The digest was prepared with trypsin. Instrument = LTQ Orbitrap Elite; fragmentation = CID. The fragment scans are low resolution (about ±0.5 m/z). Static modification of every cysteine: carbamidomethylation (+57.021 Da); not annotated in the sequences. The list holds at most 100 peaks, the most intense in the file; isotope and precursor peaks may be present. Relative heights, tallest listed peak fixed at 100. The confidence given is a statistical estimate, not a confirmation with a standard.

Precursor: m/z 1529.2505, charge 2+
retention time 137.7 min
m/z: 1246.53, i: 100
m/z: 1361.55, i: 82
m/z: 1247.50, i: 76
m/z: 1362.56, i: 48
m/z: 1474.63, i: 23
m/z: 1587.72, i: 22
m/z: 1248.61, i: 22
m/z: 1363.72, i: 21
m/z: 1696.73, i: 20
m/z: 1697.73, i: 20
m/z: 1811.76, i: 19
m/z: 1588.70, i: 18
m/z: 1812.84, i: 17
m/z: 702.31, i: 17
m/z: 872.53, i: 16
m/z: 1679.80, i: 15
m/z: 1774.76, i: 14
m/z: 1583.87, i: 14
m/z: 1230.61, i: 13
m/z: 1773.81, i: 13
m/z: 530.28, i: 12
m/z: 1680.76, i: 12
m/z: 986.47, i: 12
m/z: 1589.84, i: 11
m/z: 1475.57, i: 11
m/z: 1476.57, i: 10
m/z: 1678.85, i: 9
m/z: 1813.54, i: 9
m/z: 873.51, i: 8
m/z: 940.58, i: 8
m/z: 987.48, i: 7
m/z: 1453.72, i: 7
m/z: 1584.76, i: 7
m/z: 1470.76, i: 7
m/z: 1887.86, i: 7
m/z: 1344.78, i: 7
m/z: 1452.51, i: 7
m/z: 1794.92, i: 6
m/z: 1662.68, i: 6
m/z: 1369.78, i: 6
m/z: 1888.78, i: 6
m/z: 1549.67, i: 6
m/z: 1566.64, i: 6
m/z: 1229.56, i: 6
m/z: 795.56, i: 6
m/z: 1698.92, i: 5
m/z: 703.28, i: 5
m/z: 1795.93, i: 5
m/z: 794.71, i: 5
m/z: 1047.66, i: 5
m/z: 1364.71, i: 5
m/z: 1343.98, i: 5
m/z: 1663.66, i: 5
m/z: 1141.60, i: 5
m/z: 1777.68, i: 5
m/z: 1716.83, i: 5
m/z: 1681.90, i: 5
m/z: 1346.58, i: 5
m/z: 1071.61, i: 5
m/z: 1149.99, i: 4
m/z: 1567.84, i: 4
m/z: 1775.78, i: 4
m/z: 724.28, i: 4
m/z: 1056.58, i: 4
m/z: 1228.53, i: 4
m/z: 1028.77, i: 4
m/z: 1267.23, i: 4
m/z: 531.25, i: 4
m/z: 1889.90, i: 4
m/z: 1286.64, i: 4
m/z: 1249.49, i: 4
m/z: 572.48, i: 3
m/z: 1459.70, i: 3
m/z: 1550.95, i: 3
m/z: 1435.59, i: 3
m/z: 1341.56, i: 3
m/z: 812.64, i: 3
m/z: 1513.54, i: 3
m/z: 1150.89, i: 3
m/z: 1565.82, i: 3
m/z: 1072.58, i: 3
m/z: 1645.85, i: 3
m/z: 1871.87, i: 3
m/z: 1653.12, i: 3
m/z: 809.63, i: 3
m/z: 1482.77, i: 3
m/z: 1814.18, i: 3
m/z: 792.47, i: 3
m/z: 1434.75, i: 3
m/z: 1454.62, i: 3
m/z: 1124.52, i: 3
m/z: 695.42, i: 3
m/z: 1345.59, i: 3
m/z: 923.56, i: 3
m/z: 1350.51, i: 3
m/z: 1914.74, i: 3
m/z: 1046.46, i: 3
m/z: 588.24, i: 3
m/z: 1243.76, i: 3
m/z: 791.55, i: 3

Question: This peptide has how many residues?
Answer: It has 28 residues.

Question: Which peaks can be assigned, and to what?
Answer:
y4 530.28
y6 702.31
y8 872.53
y9 986.47
y11 1246.53
y12 1361.55
y13 1474.63
y14 1587.72
y15 1716.83
y16 1773.81
y17 1887.86
b9 940.58
b13 1341.56
b15 1583.87
b16 1696.73
b17 1811.76
y11-H2O 1228.53
y11-NH3 1229.56
b7-NH3 724.28
b9-NH3 923.56
b14-H2O 1452.51
b15-NH3 1566.64
b16-H2O 1678.85
b16-NH3 1679.80
y4 iso1 531.25
y6 iso1 703.28
y8 iso1 873.51
y9 iso1 987.48
y11 iso1 1247.50
y12 iso1 1362.56
y13 iso1 1475.57
b15 iso1 1584.76
y14 iso1 1588.70
b16-NH3 iso1 1680.76
b16 iso1 1697.73
y16 iso1 1774.76
b17 iso1 1812.84
y17 iso1 1888.78

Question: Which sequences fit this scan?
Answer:
* DLTINALAQDDNGEIIDPYNGLGDLQNR - firm

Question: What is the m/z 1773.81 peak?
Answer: At m/z 1773.81 the ion is y16, which denotes the last 16 residues (GEIIDPYNGLGDLQNR), charge 1+.

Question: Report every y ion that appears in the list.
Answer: y4, y6, y8, y9, y11, y12, y13, y14, y15, y16 and y17.

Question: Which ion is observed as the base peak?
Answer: You are looking at y11 at m/z 1246.53, which corresponds to the last 11 residues (PYNGLGDLQNR), charge 1+.

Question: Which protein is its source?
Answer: Multifunctional CCA protein (cca, Q8XBL4), residues 92 to 119.